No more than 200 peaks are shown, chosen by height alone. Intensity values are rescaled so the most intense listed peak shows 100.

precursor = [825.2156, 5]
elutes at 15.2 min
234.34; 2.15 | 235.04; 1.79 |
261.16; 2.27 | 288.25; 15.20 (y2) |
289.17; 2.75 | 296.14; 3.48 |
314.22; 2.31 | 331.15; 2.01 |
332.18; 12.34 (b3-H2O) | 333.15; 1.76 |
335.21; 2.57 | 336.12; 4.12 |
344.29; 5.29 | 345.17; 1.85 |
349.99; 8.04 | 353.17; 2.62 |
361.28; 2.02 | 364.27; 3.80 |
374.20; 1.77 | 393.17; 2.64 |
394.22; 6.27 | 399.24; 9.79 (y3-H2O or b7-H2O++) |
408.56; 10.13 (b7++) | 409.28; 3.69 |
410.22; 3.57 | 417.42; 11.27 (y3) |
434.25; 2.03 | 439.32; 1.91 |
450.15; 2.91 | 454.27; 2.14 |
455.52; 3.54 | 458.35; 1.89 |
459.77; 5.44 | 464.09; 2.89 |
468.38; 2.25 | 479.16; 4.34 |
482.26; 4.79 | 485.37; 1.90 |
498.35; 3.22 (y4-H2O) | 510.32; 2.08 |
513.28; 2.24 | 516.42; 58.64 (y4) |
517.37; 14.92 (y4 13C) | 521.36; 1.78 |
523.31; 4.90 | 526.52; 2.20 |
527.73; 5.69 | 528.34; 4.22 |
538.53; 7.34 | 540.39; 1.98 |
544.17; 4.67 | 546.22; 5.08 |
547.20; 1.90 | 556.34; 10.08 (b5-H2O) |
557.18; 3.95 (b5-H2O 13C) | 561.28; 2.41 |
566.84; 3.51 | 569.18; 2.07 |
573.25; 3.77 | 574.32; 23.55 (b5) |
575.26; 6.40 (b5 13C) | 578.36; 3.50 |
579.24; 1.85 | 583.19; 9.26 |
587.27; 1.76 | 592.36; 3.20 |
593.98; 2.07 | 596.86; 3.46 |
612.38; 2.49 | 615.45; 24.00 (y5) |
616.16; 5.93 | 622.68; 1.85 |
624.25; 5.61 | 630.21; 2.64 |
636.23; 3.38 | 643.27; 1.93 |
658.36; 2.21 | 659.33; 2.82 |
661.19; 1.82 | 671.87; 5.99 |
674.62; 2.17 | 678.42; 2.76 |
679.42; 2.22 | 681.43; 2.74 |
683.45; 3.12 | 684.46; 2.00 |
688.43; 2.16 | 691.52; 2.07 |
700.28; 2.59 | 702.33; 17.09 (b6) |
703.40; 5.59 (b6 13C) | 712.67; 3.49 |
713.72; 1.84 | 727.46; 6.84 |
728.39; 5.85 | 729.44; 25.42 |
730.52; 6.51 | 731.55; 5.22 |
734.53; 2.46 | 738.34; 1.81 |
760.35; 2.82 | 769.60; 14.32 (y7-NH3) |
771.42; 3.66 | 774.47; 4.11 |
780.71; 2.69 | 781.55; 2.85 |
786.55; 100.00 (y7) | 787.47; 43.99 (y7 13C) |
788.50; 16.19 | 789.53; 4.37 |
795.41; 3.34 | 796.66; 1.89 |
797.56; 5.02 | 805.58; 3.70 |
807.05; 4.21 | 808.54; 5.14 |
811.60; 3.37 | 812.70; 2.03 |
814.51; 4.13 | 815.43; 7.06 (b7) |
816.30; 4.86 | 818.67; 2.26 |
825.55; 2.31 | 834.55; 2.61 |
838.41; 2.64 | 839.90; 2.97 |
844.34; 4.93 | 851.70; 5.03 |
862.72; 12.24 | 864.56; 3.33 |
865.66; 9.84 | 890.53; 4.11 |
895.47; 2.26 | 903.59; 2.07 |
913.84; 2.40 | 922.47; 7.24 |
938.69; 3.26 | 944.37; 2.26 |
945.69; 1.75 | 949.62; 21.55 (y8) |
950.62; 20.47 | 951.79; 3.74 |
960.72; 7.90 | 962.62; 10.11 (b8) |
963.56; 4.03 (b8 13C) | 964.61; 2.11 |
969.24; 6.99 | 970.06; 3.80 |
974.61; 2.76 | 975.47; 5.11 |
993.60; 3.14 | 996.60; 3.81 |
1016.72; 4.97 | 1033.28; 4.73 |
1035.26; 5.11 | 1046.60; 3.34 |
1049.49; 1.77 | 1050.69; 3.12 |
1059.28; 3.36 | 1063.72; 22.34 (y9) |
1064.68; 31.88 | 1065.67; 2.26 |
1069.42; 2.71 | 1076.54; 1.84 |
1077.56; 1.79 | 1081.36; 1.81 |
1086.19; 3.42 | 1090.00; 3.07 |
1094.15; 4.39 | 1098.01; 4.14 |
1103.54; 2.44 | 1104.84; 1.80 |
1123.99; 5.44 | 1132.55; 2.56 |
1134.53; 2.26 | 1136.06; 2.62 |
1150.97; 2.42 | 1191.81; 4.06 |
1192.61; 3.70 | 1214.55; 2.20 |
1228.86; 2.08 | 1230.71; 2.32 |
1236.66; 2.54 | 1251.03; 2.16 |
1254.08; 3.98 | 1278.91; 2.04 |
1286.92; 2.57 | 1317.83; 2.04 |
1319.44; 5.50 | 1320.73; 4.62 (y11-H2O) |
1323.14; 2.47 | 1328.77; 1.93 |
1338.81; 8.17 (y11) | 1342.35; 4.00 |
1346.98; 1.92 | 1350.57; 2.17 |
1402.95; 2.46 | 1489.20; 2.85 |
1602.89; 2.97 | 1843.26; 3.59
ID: HPDSHQLFIGNLPHEVDKSELKDFFQNYGNVVELR - 99%
Mods: none
Calculated monoisotopic mass: 4121.0395 Da
Precursor error: +0.5 ppm
Bond coverage: 12 of 34
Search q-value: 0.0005
Observed mass: 4121.042 Da

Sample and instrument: The peptides result from digestion with trypsin. The experiment used LTQ Orbitrap Elite as its mass spectrometer. Fragments were measured at unit resolution, so match them within 0.5 m/z.